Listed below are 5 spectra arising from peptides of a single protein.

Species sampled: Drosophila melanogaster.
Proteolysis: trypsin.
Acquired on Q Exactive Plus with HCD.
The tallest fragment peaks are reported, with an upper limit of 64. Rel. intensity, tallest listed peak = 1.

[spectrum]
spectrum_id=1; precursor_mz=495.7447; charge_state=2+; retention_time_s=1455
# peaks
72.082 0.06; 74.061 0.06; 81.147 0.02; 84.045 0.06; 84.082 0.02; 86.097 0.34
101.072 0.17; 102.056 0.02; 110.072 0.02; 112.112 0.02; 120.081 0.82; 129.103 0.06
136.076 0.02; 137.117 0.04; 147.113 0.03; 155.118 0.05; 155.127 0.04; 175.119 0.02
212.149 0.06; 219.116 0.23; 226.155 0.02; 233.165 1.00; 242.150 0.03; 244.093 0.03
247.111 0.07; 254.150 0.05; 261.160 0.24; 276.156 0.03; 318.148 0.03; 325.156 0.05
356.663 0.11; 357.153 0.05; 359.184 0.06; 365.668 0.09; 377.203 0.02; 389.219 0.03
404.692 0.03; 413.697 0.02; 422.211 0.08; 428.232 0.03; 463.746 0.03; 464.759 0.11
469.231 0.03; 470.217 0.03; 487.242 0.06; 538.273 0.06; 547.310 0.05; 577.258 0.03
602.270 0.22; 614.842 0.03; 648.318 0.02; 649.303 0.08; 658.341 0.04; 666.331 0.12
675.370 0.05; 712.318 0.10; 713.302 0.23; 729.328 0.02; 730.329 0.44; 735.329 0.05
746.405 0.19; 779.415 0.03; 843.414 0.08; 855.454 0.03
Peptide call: FLQDQM[Oxidation]GK[Label:13C(6)15N(2)] [99%]
Identified fragments:
a2 233.165
imm(F) 120.081
y6 730.329
imm(L/I) 86.097
b2 261.160
y6-NH3 713.302
y5 602.270
imm(Q) 101.072
y6-CH4SO 666.331
y6-H2O++ 356.663
y6-H2O 712.318
y6++ 365.668
y7++ 422.211
y7 843.414
y5-CH4SO 538.273
imm(Q-NH3) 84.045
y3 359.184
y2 212.149
y4 487.242
y6-NH3++ 357.153
y1 155.127
y1-H2O 137.117
internal LQ 242.150
parent-CH4SO++ 463.746
y7-CH4SO 779.415
b3 389.219
internal QD 244.093
y4-NH3 470.217
y4-H2O 469.231
y7-NH3++ 413.697

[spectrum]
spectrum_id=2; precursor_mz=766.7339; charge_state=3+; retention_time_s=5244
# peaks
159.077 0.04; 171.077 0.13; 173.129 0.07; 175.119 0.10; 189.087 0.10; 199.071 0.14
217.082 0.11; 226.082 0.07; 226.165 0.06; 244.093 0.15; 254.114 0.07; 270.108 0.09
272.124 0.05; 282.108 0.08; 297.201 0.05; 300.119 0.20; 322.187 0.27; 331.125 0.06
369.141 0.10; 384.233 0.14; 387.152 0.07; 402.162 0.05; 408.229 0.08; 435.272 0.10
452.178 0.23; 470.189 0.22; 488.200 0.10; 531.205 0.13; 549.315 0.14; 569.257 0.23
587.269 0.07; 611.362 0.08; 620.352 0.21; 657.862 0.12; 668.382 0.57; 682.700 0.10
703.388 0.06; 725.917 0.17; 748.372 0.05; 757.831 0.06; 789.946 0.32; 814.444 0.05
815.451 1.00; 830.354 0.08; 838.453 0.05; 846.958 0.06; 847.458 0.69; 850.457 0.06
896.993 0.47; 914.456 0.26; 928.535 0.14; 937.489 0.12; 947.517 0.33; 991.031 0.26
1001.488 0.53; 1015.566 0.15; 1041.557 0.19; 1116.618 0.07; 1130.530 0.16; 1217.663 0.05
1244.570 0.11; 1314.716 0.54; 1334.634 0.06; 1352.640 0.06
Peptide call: ESTSTVDGAK[Label:13C(6)15N(2)]PTTSIFGNISAAK[Label:13C(6)15N(2)] [99%]
Identified fragments:
y8 815.451
y17++ 847.458
y7 668.382
y13 1314.716
b20++ 1001.488
y18++ 896.993
y19++ 947.517
y16++ 789.946
y20++ 991.031
b3-H2O 300.119
y21++ 1041.557
y14++ 725.917
y10 1015.566
internal DGA 244.093
b2-H2O 199.071
y9 928.535
y4 384.233
y13++ 657.862
b2 217.082
a2 189.087
b5-H2O 488.200
y8++ 408.229
y6 611.362
b9-H2O 830.354
y11 1116.618
b4-H2O 387.152
b6-H2O 587.269
b14-H2O 1352.640
y2 226.165
y3 297.201
y17-H2O++ 838.453
internal VDG 272.124
y12 1217.663
internal SA 159.077

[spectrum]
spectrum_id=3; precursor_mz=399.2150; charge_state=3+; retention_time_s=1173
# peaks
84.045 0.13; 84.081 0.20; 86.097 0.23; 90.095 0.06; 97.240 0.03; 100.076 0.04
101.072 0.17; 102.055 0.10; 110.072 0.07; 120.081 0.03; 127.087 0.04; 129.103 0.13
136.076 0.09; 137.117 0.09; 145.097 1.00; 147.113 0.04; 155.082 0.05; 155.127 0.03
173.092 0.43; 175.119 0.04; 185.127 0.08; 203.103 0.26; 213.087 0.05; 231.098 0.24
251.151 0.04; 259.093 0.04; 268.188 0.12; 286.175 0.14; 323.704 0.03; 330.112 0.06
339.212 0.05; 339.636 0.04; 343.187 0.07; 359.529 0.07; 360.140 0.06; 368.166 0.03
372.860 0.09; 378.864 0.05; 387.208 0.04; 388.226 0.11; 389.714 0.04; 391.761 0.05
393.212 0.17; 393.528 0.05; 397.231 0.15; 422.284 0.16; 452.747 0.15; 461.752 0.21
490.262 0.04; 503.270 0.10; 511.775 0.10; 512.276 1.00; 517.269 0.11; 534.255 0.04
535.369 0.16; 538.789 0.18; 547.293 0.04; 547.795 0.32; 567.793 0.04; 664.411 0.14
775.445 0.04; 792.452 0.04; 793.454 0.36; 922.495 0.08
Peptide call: TATEEELK[Label:13C(6)15N(2)]TR[Label:13C(6)15N(4)] [99%]
Identified fragments:
a2 145.097
y8++ 512.276
b2 173.092
y6 793.454
y9++ 547.795
internal TE-CO 203.103
internal TE 231.098
imm(L/I) 86.097
y7++ 461.752
y9-H2O++ 538.789
parent-H2O+++ 393.212
y3 422.284
y4 535.369
y6++ 397.231
y7-H2O++ 452.747
y2 286.175
y5 664.411
imm(E-H2O) 84.045
y4++ 268.188
y6-H2O++ 388.226
y8-H2O++ 503.270
imm(E) 102.055
y7 922.495
y1 185.127
internal TEE 360.140
b2-H2O 155.082
internal TE-H2O 213.087
internal EE 259.093
y6-H2O 775.445
y5-H2O++ 323.704

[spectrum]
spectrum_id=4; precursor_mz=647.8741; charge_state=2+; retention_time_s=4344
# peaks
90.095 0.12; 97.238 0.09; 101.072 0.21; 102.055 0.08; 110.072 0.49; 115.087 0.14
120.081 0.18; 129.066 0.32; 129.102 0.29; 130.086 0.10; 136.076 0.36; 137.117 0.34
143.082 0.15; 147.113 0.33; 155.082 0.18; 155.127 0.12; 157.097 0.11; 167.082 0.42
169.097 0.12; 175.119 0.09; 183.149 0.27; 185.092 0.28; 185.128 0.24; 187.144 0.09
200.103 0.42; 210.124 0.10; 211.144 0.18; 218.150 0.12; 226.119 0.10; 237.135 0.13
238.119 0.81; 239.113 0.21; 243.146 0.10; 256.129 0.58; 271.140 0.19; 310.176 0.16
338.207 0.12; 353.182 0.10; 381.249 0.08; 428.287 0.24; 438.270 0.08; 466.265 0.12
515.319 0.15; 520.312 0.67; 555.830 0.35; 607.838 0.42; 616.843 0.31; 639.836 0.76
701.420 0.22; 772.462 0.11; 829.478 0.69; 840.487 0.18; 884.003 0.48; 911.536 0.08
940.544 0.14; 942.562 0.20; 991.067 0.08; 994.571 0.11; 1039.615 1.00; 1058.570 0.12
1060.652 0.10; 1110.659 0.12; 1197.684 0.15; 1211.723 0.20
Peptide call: PSAPIGASVSPLAK [99%]
Identified fragments:
y11 1039.615
b3-H2O 238.119
y9 829.478
y11++ 520.312
b3 256.129
b2-H2O 167.082
y12++ 555.830
y1 147.113
internal GA 129.066
y1-H2O 129.102
b2 185.092
internal PI-CO 183.149
y4 428.287
internal LA 185.128
y7 701.420
internal GA-CO 101.072
y10 942.562
internal PI 211.144
y5 515.319
y13 1197.684
y2 218.150
y12 1110.659
b5 466.265
internal AP 169.097
a2 157.097
y8 772.462
b4 353.182
y1-NH3 130.086
a5 438.270

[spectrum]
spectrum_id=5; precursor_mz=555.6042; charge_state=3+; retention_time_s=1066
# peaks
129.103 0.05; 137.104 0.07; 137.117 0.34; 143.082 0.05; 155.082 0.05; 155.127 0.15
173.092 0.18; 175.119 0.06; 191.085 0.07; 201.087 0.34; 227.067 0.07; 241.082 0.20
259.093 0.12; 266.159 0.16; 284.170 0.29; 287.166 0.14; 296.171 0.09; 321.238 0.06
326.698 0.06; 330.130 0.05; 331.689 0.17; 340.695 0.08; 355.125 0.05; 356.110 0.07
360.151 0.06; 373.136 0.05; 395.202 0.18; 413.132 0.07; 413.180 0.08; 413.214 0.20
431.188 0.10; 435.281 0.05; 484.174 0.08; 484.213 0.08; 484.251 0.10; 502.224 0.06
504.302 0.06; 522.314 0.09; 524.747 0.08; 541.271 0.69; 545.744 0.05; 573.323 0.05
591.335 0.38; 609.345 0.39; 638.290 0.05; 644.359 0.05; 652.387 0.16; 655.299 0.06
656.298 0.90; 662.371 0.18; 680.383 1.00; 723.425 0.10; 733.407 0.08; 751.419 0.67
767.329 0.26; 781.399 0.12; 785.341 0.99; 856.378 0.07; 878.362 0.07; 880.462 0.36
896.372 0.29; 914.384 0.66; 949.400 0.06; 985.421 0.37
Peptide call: K[Label:13C(6)15N(2)]IAGGSSAAEEDGAEEK[Label:13C(6)15N(2)] [99%]
Identified fragments:
b8 680.383
y7 785.341
y6 656.298
y5 541.271
b9 751.419
y8 914.384
b7 609.345
b7-H2O 591.335
y9 985.421
b10 880.462
y1-H2O 137.117
internal AE 201.087
y8-H2O 896.372
y2 284.170
y7-H2O 767.329
y3 413.214
internal EE-H2O 241.082
b8-H2O 662.371
y3-H2O 395.202
internal AE-CO 173.092
b8-H2O++ 331.689
y2-H2O 266.159
a8 652.387
y1 155.127
internal EE 259.093
y4 484.251
a9 723.425
b7-H2O++ 296.171
b6 522.314
y9-H2O++ 484.213
b9-H2O 733.407
b8++ 340.695
b6-H2O 504.302
b3 321.238
internal AEE 330.130
b5 435.281
y6-H2O 638.290
internal AA 143.082
internal EDGA 373.136

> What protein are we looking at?
Nuclear pore complex protein Nup50 (Nup50, Q7K0D8).

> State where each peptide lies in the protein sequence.
TATEEELKTR (30-39), KIAGGSSAAEEDGAEEK (47-63), ESTSTVDGAKPTTSIFGNISAAK (149-171), FLQDQMGK (209-216), PSAPIGASVSPLAK (281-294).

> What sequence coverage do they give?
The protein has 564 residues and they cover 72 of them (13%).